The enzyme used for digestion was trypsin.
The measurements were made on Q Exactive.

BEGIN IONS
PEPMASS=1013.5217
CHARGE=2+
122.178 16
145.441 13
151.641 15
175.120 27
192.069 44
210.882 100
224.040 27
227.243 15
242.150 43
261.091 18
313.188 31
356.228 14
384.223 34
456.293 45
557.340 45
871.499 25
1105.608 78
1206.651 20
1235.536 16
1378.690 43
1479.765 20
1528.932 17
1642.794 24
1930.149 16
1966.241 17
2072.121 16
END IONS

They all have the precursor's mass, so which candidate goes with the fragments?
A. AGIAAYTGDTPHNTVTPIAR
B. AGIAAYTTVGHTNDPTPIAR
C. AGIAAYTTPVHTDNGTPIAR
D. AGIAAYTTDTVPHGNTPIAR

Select A (AGIAAYTGDTPHNTVTPIAR). Matches among the b and y ions: 12 for A, 9 for B, 9 for C and 9 for D.

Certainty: firm
Peak labels: {"y10": 1105.608, "y5": 557.340, "y4": 456.293, "b3": 242.150, "y13": 1378.690, "b5": 384.223, "b4": 313.188, "y1": 175.120, "y8": 871.499, "y15": 1642.794, "y14": 1479.765, "y11": 1206.651, "a5": 356.228}